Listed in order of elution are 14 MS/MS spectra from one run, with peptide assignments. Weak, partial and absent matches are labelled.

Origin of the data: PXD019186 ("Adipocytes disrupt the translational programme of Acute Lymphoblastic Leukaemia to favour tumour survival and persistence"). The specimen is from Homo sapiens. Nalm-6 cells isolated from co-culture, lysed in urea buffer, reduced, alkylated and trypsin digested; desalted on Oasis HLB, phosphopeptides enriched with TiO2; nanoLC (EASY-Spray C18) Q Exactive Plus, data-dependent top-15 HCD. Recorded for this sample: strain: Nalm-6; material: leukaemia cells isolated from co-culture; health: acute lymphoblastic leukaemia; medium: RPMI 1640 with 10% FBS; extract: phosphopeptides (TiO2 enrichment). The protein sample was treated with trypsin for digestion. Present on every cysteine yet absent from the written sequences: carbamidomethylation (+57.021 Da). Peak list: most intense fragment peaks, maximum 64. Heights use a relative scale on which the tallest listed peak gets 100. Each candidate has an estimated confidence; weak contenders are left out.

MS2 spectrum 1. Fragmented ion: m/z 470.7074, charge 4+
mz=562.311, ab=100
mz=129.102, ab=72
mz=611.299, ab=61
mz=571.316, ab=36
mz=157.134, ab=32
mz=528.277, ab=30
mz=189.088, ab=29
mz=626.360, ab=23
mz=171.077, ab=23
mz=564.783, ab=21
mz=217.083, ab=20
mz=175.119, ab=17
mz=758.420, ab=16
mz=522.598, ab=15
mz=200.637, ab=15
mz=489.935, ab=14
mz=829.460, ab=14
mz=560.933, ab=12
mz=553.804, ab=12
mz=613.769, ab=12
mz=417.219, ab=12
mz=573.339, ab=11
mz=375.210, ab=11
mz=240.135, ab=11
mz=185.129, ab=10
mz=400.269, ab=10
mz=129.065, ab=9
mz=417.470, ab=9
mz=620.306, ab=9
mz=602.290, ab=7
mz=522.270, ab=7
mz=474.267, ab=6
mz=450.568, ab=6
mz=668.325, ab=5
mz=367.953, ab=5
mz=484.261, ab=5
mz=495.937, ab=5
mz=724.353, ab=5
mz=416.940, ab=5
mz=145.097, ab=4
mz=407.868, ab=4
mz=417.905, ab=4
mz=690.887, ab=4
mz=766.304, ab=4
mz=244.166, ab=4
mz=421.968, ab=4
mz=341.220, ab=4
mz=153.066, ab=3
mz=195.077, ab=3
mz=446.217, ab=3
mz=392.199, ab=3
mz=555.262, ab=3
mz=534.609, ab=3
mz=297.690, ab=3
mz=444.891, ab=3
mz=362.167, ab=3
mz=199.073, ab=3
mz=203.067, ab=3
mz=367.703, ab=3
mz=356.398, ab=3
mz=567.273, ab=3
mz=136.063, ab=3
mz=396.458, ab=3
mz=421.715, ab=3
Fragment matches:
- y1, 175.119
- y3, 400.269
- y3 2+, 200.637
- y4, 567.273
- y10 2+, 620.306
- b2, 217.083
- y10-H3PO4 2+, 571.316
- y10-H2O 2+, 611.299
- b2-H2O, 199.073
- a2, 189.088
- prec-H3PO4 4+, 446.217
Suggested sequence: TDS(+79.97)EKPFRGSQS(+79.97)PKR (prob. 70%); else T(+79.97)DSEKPFRGSQS(+79.97)PKR (prob. 10%); else TDSEKPFRGS(+79.97)QS(+79.97)PKR (prob. 10%); else something unlisted (prob. 10%)
Too few site-determining ions to place the modification firmly.
Species: Homo sapiens

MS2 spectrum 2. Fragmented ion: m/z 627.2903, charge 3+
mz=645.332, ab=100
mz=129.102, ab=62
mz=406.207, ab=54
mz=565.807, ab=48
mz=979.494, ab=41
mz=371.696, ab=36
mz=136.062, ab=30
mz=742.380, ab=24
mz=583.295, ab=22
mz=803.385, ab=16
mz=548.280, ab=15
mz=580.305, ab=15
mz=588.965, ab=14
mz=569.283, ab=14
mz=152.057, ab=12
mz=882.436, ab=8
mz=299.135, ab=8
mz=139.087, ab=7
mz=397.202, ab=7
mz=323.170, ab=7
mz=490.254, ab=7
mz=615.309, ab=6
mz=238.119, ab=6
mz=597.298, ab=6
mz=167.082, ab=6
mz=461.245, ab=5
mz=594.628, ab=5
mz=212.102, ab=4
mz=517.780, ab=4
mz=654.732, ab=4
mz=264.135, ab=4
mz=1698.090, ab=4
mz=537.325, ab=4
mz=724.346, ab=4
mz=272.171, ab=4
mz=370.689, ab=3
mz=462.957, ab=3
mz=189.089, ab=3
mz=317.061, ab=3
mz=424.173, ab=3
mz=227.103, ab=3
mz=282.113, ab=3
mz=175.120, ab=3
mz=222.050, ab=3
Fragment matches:
- y1, 175.120
- y6, 548.280
- y7, 645.332
- y7 2+, 323.170
- y8, 742.380
- y8 2+, 371.696
- b2, 189.089
- b6, 615.309
- b8, 803.385
- y9-H3PO4 2+, 406.207
- y11-H3PO4, 979.494
- y11-H3PO4 2+, 490.254
- b6-H2O, 597.298
- b9-H2O, 882.436
- b12-H3PO4 2+, 569.283
- prec-H3PO4 3+, 594.628
- int(PN), 212.102
- int(PNS), 299.135
Suggested sequence: STKPNSSTPAS(+79.97)PPGTASGR (prob. 90%)
Monoisotopic mass: 1878.8473 Da | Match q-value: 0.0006 | Species: Homo sapiens

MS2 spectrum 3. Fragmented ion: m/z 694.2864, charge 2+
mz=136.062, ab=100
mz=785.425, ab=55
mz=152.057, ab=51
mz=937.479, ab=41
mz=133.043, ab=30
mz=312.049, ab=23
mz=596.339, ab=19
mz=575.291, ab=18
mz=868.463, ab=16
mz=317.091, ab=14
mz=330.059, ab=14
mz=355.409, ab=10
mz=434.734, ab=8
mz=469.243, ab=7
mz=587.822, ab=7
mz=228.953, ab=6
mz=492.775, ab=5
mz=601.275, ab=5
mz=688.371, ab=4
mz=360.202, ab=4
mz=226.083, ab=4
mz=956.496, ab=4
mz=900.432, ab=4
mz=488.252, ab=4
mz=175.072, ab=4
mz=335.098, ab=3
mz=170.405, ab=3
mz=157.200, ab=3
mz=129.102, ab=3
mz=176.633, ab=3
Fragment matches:
- y3, 360.202
- y4, 488.252
- y5, 575.291
- y6, 688.371
- y7, 785.425
- b2, 175.072
- b3, 335.098
- y8-H3PO4, 868.463
- y8-H3PO4 2+, 434.734
- b3-H2O, 317.091
- imm C(cam), 133.043
Suggested sequence: SSCST(+79.97)PLSQANR (prob. 98%)
Monoisotopic mass: 1386.5599 Da | Species: Homo sapiens

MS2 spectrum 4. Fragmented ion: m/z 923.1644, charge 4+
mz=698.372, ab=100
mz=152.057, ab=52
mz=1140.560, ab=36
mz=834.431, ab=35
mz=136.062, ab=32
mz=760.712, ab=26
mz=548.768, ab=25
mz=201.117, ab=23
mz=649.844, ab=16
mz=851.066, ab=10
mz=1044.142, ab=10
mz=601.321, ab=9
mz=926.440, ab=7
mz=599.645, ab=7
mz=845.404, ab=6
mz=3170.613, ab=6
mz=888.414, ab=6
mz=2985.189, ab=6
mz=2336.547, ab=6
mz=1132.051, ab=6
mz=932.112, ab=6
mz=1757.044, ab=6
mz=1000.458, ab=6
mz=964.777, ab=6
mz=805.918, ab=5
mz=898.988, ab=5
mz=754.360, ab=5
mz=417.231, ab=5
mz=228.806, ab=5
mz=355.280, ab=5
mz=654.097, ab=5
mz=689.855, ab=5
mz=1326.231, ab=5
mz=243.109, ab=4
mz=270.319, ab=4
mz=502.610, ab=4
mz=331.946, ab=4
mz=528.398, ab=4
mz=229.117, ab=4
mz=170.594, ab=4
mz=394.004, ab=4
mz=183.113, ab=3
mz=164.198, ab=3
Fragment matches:
- y7 2+, 417.231
- y11 2+, 601.321
- y12 2+, 649.844
- y13 2+, 698.372
- y15 2+, 805.918
- y16 2+, 834.431
- y21 2+, 1140.560
- y21 3+, 760.712
- b2, 229.117
- y13-NH3 2+, 689.855
- y21-NH3 2+, 1132.051
- int(NQ), 243.109
Suggested sequence: EVAENQQNQS(+79.97)SDPEEEKGSQPPPAAESQSSLRR (prob. 50%); else EVAENQQNQSS(+79.97)DPEEEKGSQPPPAAESQSSLRR (prob. 35%)
Too few site-determining ions to place the modification firmly.
Species: Homo sapiens

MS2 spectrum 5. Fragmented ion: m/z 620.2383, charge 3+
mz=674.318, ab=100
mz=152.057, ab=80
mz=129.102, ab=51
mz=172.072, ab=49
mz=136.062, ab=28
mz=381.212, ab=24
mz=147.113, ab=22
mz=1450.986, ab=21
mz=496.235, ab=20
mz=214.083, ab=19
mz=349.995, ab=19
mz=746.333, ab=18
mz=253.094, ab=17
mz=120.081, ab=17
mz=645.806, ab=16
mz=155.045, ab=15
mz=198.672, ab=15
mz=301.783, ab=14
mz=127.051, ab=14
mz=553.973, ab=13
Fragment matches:
- y1, 147.113
- y3, 381.212
- y4, 496.235
- b2, 172.072
- y1-H2O, 129.102
- b2-NH3, 155.045
- imm F, 120.081
Suggested sequence: GNGS(+79.97)GGSRENS(+79.97)TVDFSK (prob. 25%); else GNGSGGS(+79.97)RENS(+79.97)TVDFSK (prob. 20%); else GNGS(+79.97)GGS(+79.97)RENSTVDFSK (prob. 15%); else GNGS(+79.97)GGSRENST(+79.97)VDFSK (prob. 10%); else something unlisted (prob. 30%)
Too few site-determining ions to place the modification firmly.

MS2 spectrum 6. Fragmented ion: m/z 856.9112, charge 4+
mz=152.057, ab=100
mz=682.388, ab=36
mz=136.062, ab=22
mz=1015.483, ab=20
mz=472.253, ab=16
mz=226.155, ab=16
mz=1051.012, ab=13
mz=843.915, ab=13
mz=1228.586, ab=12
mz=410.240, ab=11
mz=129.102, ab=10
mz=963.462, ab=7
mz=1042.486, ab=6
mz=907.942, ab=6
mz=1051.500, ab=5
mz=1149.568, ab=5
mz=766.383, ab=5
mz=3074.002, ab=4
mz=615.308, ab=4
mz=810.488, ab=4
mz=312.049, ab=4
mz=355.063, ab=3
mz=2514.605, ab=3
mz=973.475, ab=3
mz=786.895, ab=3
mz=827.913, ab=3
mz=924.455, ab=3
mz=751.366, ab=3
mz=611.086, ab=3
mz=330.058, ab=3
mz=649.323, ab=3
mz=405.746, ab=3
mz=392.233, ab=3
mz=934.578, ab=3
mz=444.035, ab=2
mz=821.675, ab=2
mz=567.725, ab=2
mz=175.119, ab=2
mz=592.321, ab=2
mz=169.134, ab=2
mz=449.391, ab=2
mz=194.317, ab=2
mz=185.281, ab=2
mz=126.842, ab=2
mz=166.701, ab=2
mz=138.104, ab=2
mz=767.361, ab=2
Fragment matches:
- y1, 175.119
- y4, 472.253
- y6, 682.388
- y7, 810.488
- y7 2+, 405.746
- y10, 1228.586
- y13 2+, 751.366
- y14 2+, 786.895
- y15 2+, 843.915
- y16 2+, 907.942
- y18 2+, 1015.483
- y19 2+, 1051.012
- y21 3+, 766.383
- b2, 226.155
- y17-NH3 2+, 963.462
- y19-NH3 2+, 1042.486
- b4-H3PO4, 410.240
Suggested sequence: KPTT(+79.97)PLKTT(+79.97)PVASQQNASSVCEEKPIPAER (prob. 45%); else KPT(+79.97)TPLKTT(+79.97)PVASQQNASSVCEEKPIPAER (prob. 20%); else KPTT(+79.97)PLKT(+79.97)TPVASQQNASSVCEEKPIPAER (prob. 10%); else KPTTPLKT(+79.97)T(+79.97)PVASQQNASSVCEEKPIPAER (prob. 5%); else something unlisted (prob. 20%)
Too few site-determining ions to place the modification firmly.
Species: Homo sapiens

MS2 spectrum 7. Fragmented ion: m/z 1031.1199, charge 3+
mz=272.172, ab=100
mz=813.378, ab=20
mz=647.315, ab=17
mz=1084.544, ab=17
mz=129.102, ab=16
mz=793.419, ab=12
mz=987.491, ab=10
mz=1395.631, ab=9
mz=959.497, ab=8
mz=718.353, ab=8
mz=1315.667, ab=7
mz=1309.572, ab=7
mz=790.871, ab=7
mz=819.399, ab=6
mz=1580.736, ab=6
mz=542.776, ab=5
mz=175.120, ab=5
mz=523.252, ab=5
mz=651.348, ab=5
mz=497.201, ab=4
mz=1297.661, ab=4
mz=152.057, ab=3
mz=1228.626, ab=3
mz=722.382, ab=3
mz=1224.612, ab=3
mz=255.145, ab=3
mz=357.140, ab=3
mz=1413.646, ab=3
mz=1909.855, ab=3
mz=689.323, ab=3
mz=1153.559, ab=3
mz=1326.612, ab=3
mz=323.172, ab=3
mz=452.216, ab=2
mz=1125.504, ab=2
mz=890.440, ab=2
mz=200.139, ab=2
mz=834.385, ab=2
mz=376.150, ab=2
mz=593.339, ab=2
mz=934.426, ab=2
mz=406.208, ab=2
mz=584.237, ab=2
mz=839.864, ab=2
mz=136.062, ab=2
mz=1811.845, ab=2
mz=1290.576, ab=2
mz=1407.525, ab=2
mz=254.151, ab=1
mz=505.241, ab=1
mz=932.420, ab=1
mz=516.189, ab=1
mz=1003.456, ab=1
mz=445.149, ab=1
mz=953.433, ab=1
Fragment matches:
- y1, 175.120
- y2, 272.172
- y5, 647.315
- y6, 718.353
- y7, 819.399
- y8, 890.440
- y9, 987.491
- y10, 1084.544
- y10 2+, 542.776
- y16 2+, 839.864
- b7, 593.339
- b8, 722.382
- b9, 793.419
- b14, 1326.612
- b15, 1413.646
- y2-NH3, 255.145
- y11-H3PO4, 1153.559
- y12-H3PO4, 1224.612
- y16-H3PO4, 1580.736
- y16-H3PO4 2+, 790.871
- y17-H3PO4 2+, 834.385
- b3-NH3, 254.151
- b11-H3PO4, 959.497
- b14-H3PO4, 1228.626
- b14-NH3, 1309.572
- b15-H3PO4, 1315.667
- b15-H2O, 1395.631
- b21-H3PO4, 1909.855
- int(AK), 200.139
- int(PGPA), 323.172
- int(PSGD), 357.140
- int(PYD), 376.150
- int(PGPAE), 452.216
- int(PGPAEA), 523.252
Suggested sequence: AAKPGPAEAPS(+79.97)PTASPSGDAS(+79.97)PPATAPYDPR (prob. 95%)
Monoisotopic mass: 3090.3373 Da | Species: Homo sapiens

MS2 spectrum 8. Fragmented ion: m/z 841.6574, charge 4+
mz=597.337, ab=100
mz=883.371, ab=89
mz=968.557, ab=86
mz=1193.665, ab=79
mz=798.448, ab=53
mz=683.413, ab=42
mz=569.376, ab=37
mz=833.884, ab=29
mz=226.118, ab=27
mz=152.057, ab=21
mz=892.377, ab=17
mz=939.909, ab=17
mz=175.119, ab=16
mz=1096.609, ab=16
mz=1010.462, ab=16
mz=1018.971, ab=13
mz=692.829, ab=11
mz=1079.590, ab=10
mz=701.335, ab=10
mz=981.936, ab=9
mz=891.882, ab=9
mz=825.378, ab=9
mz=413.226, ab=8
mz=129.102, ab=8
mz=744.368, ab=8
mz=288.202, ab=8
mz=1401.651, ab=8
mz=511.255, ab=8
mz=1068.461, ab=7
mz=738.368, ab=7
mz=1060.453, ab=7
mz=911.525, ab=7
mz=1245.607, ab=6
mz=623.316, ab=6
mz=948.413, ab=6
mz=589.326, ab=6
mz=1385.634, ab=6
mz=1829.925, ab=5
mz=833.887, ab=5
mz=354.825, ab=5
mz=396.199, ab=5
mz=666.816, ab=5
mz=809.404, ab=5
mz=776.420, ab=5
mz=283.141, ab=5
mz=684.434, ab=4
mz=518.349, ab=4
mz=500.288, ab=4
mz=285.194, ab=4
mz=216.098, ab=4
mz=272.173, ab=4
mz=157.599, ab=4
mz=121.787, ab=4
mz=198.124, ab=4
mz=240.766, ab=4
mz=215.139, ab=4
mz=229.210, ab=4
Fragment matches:
- y1, 175.119
- y2, 288.202
- y5, 569.376
- y5 2+, 285.194
- y6, 683.413
- y7, 798.448
- y8, 911.525
- y9, 968.557
- y10, 1096.609
- y11, 1193.665
- y11 2+, 597.337
- b3, 413.226
- b9 2+, 511.255
- b11, 1245.607
- b11 2+, 623.316
- b12 2+, 666.816
- b16 2+, 891.882
- b17 2+, 948.413
- y10-NH3, 1079.590
- b3-NH3, 396.199
- b5-H2O, 589.326
- b13-H3PO4, 1401.651
- b13-H3PO4 2+, 701.335
- b16-NH3 2+, 883.371
- b17-NH3 2+, 939.909
- int(QP-CO), 198.124
- int(IT), 215.139
- int(QS), 216.098
- int(QP), 226.118
- int(PQG), 283.141
- b16 2+ isotope, 892.377
Suggested sequence: QRQPPGTQQSHSS(+79.97)PGEITSSPQGLDNPALLR (prob. 85%); else QRQPPGTQQSHS(+79.97)SPGEITSSPQGLDNPALLR (prob. 10%)
Too few site-determining ions to place the modification firmly.
Monoisotopic mass: 3362.6005 Da | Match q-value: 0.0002 | Species: Homo sapiens

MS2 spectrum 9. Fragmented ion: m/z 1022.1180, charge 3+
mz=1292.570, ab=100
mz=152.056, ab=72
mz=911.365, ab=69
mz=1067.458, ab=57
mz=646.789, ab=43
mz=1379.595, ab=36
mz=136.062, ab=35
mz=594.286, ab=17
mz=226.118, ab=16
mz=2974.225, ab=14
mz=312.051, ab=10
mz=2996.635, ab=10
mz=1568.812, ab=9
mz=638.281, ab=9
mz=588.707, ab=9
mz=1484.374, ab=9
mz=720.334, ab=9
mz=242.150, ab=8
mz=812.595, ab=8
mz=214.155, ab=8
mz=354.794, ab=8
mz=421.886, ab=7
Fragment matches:
- y6, 594.286
- y9, 911.365
- y11, 1067.458
- y13, 1292.570
- y13 2+, 646.789
- y14, 1379.595
- b2, 242.150
- y13-NH3 2+, 638.281
- a2, 214.155
- int(PQ), 226.118
Suggested sequence: QLVNNKDTTS(+79.97)FEDISPQGVSDDSSTGSR (prob. 25%); else QLVNNKDT(+79.97)TSFEDISPQGVSDDSSTGSR (prob. 15%); else QLVNNKDTT(+79.97)SFEDISPQGVSDDSSTGSR (prob. 15%); else QLVNNKDTTSFEDIS(+79.97)PQGVSDDSSTGSR (prob. 5%); else something unlisted (prob. 40%)
Too few site-determining ions to place the modification firmly.

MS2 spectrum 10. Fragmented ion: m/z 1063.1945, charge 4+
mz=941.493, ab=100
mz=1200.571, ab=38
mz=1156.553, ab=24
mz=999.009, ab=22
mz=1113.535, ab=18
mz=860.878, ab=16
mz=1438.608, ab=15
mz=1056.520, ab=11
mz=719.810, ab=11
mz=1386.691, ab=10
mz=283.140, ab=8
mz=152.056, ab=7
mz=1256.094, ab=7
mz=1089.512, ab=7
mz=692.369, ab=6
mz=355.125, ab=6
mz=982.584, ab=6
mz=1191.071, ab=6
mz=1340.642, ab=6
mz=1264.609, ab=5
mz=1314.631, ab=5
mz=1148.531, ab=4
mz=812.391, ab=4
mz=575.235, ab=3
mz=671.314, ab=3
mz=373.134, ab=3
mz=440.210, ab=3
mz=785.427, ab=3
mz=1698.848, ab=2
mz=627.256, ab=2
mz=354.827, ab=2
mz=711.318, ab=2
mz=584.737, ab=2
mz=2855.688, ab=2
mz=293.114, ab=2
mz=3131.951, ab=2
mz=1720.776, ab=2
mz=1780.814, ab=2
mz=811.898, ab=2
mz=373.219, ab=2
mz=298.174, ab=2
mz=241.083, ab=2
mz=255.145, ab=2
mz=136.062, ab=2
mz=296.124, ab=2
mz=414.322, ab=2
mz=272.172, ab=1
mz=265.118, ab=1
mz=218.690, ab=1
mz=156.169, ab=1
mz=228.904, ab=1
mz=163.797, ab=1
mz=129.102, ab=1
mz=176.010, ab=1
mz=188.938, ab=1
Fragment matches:
- y2, 272.172
- y8, 982.584
- y12 2+, 692.369
- y14 2+, 785.427
- y17 2+, 941.493
- y18 2+, 999.009
- y19 2+, 1056.520
- y20 2+, 1113.535
- y22 2+, 1200.571
- y23 2+, 1264.609
- b3, 373.134
- y2-NH3, 255.145
- y21-NH3 2+, 1148.531
- y23-NH3 2+, 1256.094
- b2-H2O, 241.083
- b3-H2O, 355.125
- b6-H2O, 711.318
Suggested sequence: EENIKDS(+79.97)S(+79.97)GQEDETQSSNDDPSQSVASQDAQEIIRPR (prob. 45%); else EENIKDS(+79.97)SGQEDET(+79.97)QSSNDDPSQSVASQDAQEIIRPR (prob. 20%); else EENIKDSS(+79.97)GQEDET(+79.97)QSSNDDPSQSVASQDAQEIIRPR (prob. 20%); else something unlisted (prob. 15%)
Too few site-determining ions to place the modification firmly.
Species: Homo sapiens

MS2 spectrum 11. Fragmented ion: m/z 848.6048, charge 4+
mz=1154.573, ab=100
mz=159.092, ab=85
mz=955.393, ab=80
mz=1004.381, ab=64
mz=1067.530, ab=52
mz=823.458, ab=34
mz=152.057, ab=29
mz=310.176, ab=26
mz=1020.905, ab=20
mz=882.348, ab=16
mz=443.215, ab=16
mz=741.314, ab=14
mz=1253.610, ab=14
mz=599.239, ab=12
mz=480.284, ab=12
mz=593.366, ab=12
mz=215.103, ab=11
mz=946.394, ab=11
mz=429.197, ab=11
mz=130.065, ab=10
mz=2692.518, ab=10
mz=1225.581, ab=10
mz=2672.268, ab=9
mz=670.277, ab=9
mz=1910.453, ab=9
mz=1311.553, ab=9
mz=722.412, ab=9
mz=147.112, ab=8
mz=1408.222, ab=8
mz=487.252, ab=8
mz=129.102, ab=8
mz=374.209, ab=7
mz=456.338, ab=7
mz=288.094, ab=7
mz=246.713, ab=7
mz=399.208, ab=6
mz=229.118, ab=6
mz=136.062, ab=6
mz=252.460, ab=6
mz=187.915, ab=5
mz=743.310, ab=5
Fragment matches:
- y1, 147.112
- y2, 310.176
- y4, 480.284
- y5, 593.366
- y6, 722.412
- y7, 823.458
- y9, 1067.530
- y10, 1253.610
- b6, 599.239
- b7, 670.277
- b8, 741.314
- b17 2+, 882.348
- b19 2+, 1004.381
- y1-H2O, 129.102
- b19-H3PO4 2+, 955.393
- b20-H3PO4 2+, 1020.905
- imm W, 159.092
Suggested sequence: SSTHGEAAAETDS(+79.97)RPADEDMWDETELGLYK (prob. 50%); else SSTHGEAAAET(+79.97)DSRPADEDMWDETELGLYK (prob. 35%)
Too few site-determining ions to place the modification firmly.
Species: Homo sapiens

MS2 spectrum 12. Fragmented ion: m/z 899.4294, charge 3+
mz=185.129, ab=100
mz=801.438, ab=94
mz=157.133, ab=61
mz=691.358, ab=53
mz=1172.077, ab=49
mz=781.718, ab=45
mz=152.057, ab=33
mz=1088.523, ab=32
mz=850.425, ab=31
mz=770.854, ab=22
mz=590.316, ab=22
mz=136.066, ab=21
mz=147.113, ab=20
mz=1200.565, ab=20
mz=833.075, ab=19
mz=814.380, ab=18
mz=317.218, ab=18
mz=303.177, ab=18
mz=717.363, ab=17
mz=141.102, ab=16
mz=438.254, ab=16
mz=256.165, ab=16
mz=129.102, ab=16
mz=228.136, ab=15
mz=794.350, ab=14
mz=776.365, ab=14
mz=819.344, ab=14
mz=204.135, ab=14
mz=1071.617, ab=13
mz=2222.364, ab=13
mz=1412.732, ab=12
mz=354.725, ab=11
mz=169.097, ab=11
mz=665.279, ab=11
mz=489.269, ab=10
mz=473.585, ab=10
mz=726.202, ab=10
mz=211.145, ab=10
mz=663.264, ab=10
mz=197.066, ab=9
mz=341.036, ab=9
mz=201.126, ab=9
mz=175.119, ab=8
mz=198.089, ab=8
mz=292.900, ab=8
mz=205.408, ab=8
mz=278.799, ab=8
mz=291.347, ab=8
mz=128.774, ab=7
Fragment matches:
- y1, 147.113
- y2, 204.135
- y3, 317.218
- y5, 489.269
- y6, 590.316
- y7, 691.358
- y11, 1071.617
- y23 3+, 814.380
- b2, 185.129
- b3, 256.165
- y1-H2O, 129.102
- y15-H3PO4, 1412.732
- y23-H3PO4 2+, 1172.077
- a2, 157.133
Suggested sequence: ALAPADLMEHHSGS(+79.97)QGPLLTTGDLGK (prob. 55%); else ALAPADLMEHHS(+79.97)GSQGPLLTTGDLGK (prob. 35%)
Too few site-determining ions to place the modification firmly.
Species: Homo sapiens

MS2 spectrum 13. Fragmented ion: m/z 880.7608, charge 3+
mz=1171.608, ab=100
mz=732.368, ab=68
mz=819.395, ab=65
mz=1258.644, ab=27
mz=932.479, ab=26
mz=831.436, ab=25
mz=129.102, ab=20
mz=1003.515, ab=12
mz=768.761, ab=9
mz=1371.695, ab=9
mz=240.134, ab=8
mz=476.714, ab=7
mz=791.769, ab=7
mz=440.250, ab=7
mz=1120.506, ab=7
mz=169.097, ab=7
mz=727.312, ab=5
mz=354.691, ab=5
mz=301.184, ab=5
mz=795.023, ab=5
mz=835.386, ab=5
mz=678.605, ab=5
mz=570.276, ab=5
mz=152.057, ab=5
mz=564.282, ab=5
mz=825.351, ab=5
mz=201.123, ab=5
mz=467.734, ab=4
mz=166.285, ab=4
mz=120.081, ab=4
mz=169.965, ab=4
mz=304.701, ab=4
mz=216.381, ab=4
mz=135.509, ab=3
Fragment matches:
- y5, 564.282
- y7, 732.368
- y8, 819.395
- y9, 932.479
- y10, 1003.515
- y12, 1171.608
- y13, 1258.644
- b8 2+, 476.714
- b10-H2O, 1120.506
- b13-H3PO4, 1371.695
- int(PA), 169.097
- int(LS), 201.123
- int(PAA), 240.134
- int(PAALS), 440.250
Suggested sequence: KSS(+79.97)VDLNQVSMLSPAALSPASSSQR (prob. 40%); else KS(+79.97)SVDLNQVSMLSPAALSPASSSQR (prob. 40%); else KSSVDLNQVS(+79.97)MLSPAALSPASSSQR (prob. 10%)
Too few site-determining ions to place the modification firmly.
Species: Homo sapiens

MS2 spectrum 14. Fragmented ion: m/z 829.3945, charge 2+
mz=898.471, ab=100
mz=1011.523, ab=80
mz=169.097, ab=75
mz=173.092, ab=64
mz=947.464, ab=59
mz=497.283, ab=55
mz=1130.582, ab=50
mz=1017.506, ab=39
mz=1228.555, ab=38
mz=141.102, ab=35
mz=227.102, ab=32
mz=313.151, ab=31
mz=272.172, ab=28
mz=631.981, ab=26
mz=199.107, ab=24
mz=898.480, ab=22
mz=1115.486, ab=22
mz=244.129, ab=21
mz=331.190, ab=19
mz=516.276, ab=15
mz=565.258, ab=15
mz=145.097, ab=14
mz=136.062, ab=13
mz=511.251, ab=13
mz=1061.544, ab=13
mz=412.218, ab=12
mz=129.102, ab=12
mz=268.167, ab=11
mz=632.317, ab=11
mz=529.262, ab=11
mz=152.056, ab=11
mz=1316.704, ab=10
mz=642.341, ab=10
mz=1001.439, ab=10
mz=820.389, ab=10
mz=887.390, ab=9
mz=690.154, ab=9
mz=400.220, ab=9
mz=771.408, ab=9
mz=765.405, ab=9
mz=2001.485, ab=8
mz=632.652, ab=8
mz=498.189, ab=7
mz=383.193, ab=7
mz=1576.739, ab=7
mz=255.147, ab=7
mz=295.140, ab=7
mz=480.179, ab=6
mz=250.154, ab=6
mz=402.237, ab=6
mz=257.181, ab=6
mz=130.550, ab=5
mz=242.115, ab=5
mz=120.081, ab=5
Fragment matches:
- y4, 498.189
- y7, 887.390
- y8, 1001.439
- y9, 1115.486
- y10, 1228.555
- b2, 173.092
- b3, 244.129
- b8, 771.408
- y1-H2O, 129.102
- y4-H3PO4, 400.220
- y4-H2O, 480.179
- y5-H3PO4, 529.262
- y6-H3PO4, 642.341
- y9-H3PO4, 1017.506
- y10-H3PO4, 1130.582
- y12-H3PO4, 1316.704
- b4-H2O, 313.151
- b5-H2O, 412.218
- a2, 145.097
- prec-H2O 2+, 820.389
- imm F, 120.081
Suggested sequence: TAASVLNNFIES(+79.97)PSK (prob. 55%); else TAASVLNNFIESPS(+79.97)K (prob. 40%)
Too few site-determining ions to place the modification firmly.
Species: Homo sapiens